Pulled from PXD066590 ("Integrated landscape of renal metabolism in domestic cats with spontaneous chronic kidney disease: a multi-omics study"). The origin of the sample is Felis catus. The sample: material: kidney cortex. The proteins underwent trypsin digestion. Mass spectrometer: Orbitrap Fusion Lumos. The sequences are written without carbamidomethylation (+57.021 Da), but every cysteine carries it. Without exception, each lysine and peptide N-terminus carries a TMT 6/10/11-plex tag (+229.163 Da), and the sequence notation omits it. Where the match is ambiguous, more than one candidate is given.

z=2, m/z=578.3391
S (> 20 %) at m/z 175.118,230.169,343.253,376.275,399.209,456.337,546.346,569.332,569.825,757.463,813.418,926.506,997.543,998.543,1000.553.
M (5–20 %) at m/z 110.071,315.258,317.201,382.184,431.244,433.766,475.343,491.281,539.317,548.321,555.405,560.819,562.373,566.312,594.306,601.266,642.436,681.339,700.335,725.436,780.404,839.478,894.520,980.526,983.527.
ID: LLVSDHSR (firm)
Mods: only the fixed ones; Share of listed intensity explained: 55%; Protein match: medium-chain acyl-CoA ligase (ACSM1, A0ABI7Z394); Location: 186-193; Organism: Felis catus
Fragment matches:
ion	m/z
imm. H	110.07
y(1)	175.12
intact tag	230.17
a(1)	315.26
b(1)	343.25
y(3)-NH3	382.18
y(3)	399.21
b(2)	456.34
b(7)²⁺	491.28
b(3)	555.41
parent-H2O²⁺	569.33
parent-NH3²⁺	569.83
y(5)	601.27
b(4)	642.44
y(6)	700.34
b(5)	757.46
y(7)	813.42
b(6)	894.52